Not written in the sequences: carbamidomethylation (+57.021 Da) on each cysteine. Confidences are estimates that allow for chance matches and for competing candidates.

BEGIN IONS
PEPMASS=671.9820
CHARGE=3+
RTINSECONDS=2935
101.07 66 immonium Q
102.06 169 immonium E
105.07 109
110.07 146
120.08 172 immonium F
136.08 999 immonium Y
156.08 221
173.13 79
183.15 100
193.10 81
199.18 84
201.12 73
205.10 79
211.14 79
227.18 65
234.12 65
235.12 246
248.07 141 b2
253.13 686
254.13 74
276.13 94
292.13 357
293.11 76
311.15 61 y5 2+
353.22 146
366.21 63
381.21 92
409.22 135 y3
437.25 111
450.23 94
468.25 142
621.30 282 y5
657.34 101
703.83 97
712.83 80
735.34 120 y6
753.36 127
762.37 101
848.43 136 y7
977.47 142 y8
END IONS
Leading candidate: SCYSLANQLELNPDFSR
Match probability: 90%
Chemical formula: C86H132N24O30S
Precursor mass error: -1.0 ppm
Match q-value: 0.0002
Protein's organism: Homo sapiens
Measured neutral mass: 2012.924 Da
Stretches of unproven order: S1-C2, Y3-L9, P13-D14, F15-R17

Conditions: The origin of the sample is Homo sapiens. Sample conditions: strain: HEK293T; material: cell lysate; extract: anti-FLAG immunoprecipitate, 3×FLAG peptide eluate; time: 48 h after transfection. The digestion used trypsin. MS instrument: Q Exactive HF | fragmentation: HCD.